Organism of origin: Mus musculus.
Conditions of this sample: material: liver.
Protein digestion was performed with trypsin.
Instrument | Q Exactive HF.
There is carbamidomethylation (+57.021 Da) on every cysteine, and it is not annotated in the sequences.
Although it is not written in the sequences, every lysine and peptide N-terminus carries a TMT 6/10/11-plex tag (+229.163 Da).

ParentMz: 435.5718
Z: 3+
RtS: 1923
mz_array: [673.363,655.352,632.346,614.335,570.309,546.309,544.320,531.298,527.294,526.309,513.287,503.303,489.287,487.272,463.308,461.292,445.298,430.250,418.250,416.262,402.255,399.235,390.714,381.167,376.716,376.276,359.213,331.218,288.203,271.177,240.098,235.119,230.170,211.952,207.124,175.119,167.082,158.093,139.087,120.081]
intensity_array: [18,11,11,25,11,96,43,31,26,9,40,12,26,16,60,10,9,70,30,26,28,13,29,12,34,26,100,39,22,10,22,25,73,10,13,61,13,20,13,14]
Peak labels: 175.12 = y1, 288.20 = y2, 416.26 = y3, 544.32 = y4, 673.36 = y5, 359.21 = b1, 430.25 = b2, 531.30 = b3, 632.35 = b4, 158.09 = y1-NH3, 271.18 = y2-NH3, 399.24 = y3-NH3, 526.31 = y4-H2O, 527.29 = y4-NH3, 655.35 = y5-H2O, 513.29 = b3-H2O, 614.34 = b4-H2O, 331.22 = a1, 402.26 = a2, 503.30 = a3, 230.17 = whole tag
Best match: EATTEQQLR, 99%
Mods: only the fixed ones; Calculated mass: 1303.6935 Da; Error: +0.1 ppm; Backbone bonds with an ion: 8 of 8; Organism: Mus musculus; Order taken from the database: none